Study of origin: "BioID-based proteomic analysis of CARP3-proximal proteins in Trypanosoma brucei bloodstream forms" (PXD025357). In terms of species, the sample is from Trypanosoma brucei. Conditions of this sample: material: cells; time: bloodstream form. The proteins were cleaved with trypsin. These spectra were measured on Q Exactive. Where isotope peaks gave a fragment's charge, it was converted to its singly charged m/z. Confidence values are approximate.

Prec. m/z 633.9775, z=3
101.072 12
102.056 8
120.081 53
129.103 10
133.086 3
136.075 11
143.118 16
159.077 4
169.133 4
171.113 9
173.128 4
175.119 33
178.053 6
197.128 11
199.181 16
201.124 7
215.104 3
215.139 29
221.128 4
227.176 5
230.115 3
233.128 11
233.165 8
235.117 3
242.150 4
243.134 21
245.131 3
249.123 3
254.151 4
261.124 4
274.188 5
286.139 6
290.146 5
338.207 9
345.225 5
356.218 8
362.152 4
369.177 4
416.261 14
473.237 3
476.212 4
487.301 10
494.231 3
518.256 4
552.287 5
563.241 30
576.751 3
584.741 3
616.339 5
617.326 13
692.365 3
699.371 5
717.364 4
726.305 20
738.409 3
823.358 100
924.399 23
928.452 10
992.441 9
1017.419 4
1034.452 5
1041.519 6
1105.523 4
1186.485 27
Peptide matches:
#1 EIIMTFLQTPYSGEDR	99%
Modifications: none | Formula: C84H130N20O28S | Theoretical neutral mass: 1898.9084 Da | Precursor error: +1.2 ppm | Matched intensity: 63% | Bonds covered: 9 of 15 | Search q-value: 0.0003 | Organism: Trypanosoma brucei
Assignments:
* 823.358 = y7
* 120.081 = imm(F)
* 175.119 = y1
* 563.241 = y5
* 215.139 = a2
* 924.399 = y8
* 243.134 = b2
* 726.305 = y6
* 199.181 = internal II-CO
* 101.072 = imm(Q)
* 233.128 = internal PY-CO
* 136.075 = imm(Y)
* 338.207 = b3-H2O
* 356.218 = b3
* 102.056 = a1
* 1034.452 = y9-H2O
* 227.176 = internal II
* 290.146 = y2
* 261.124 = internal PY
* 242.150 = internal LQ
* 476.212 = y4
* 717.364 = b6-H2O
* 221.128 = internal TF-CO
* 245.131 = internal IM
* 249.123 = internal TF
* 230.115 = internal QT